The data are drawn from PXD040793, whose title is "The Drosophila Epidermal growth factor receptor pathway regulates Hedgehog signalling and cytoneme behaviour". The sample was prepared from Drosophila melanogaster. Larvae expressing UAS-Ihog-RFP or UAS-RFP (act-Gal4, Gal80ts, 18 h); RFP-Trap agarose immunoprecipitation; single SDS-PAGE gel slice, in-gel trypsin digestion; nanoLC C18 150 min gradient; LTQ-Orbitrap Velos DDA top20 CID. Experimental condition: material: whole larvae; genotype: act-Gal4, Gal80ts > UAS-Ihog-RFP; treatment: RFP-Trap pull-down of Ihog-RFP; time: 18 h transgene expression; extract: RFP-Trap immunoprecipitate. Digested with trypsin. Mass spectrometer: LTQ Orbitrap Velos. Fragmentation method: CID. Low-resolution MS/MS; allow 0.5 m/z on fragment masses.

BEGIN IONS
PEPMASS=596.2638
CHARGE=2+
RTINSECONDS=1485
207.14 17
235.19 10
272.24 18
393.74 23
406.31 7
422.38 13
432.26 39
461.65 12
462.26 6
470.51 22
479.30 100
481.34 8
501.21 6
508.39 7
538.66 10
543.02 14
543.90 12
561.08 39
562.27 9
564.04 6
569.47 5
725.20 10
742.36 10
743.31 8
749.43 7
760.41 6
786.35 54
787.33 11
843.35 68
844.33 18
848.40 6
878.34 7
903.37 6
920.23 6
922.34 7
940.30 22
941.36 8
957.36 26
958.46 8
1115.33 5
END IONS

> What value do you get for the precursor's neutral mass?
Using (m/z − 1.00728) × 2, the mass is 1190.513 Da.

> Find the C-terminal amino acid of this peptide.
R, that is, arginine.

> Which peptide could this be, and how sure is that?
#1 SFNGPQEC[Carbamidomethyl]PR (confident, 99%)

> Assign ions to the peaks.
272.24 is y_2, 432.26 is y_3, 561.08 is y_4, 786.35 is y_6, 393.74 is y_6(2+), 843.35 is y_7, 422.38 is y_7(2+), 957.36 is y_8, 479.30 is y_8(2+), 235.19 is b_2, 406.31 is b_4, 760.41 is b_7, 920.23 is b_8, 940.30 is y_8-17, 742.36 is b_7-18, 903.37 is b_8-17, 207.14 is a_2, 562.27 is y_4 M+1, 787.33 is y_6 M+1, 844.33 is y_7 M+1, 941.36 is y_8-17 M+1, 958.46 is y_8 M+1

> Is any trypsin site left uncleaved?
Missed cleavages: none.

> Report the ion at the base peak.
m/z 479.30 is y_8(2+): the last 8 residues (NGPQECPR), charge 2+.